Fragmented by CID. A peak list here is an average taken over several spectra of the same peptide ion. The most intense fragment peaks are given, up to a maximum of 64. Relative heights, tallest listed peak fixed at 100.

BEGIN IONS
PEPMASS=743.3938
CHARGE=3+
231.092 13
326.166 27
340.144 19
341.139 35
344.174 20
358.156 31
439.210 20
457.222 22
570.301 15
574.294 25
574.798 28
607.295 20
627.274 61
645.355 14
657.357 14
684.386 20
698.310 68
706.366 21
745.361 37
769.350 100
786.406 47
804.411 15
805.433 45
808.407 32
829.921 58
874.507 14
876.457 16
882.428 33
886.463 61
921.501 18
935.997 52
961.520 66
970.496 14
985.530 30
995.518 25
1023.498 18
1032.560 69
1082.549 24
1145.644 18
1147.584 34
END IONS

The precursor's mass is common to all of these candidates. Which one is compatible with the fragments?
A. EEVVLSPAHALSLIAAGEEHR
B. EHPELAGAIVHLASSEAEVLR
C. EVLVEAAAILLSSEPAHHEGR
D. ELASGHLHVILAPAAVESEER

Result: A, EEVVLSPAHALSLIAAGEEHR. b and y ions matched to peaks: 14 for A, 1 for B, 3 for C and 0 for D.

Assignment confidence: 99%
Peak assignments: 769.35 -> y7, 698.31 -> y6, 627.27 -> y5, 886.46 -> y17^2, 829.92 -> y16^2, 936.00 -> y18^2, 786.41 -> y15^2, 882.43 -> y8, 358.16 -> b3, 985.53 -> y19^2, 995.52 -> y9, 1082.55 -> y10, 457.22 -> b4, 439.21 -> b4-18, 340.14 -> b3-18, 570.30 -> b5, 657.36 -> y19^3, 231.09 -> a2